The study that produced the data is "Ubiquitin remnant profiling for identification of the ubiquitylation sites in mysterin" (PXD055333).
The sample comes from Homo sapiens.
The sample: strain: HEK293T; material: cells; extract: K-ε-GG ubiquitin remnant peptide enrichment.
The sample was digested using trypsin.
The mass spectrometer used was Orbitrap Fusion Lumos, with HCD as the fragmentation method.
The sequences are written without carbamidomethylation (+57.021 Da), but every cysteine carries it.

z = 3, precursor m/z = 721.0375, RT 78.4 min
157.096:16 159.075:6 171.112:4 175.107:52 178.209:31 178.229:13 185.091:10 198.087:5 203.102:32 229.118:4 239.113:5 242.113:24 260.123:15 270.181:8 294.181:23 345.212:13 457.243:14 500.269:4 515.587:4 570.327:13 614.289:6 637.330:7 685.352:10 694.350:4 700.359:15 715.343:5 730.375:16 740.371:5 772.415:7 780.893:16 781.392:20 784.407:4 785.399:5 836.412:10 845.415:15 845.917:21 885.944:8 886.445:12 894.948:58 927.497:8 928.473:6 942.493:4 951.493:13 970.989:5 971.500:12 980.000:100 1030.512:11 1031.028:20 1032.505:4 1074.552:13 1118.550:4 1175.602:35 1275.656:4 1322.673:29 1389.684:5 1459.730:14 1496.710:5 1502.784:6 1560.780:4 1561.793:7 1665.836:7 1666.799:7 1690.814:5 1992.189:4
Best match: TTGIVETHFTFK[GG]DLYFK (0.99)
Modifications: a diglycine remnant of ubiquitin on K12
Molecular formula: C102H149N23O29
Precursor mass error: +0.7 ppm
Cleavages seen: 14 of 16
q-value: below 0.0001
Protein's organism: Homo sapiens
Neutral mass: 2160.091 Da
Ion assignments: 294.181 [y(2)], 457.243 [y(3)], 570.327 [y(4)], 685.352 [y(5)], 927.497 [y(6)], 1074.552 [y(7)], 1175.602 [y(8)], 1322.673 [y(9)], 1459.730 [y(10)], 730.375 [y(10)(2+)], 1560.780 [y(11)], 780.893 [y(11)(2+)], 845.415 [y(12)(2+)], 894.948 [y(13)(2+)], 951.493 [y(14)(2+)], 980.000 [y(15)(2+)], 203.102 [b(2)], 260.123 [b(3)], 836.412 [y(12)-H2O(2+)], 885.944 [y(13)-H2O(2+)], 942.493 [y(14)-H2O(2+)], 970.989 [y(15)-H2O(2+)], 185.091 [b(2)-H2O], 242.113 [b(3)-H2O], 175.107 [a(2)], 159.075 [int(TG)], 171.112 [int(GI)], 229.118 [int(VE)], 239.113 [int(TH)], 270.181 [int(GIV)], 781.392 [y(11)(2+) 13C], 845.917 [y(12)(2+) 13C], 886.445 [y(13)-H2O(2+) 13C], 1561.793 [y(11) 13C]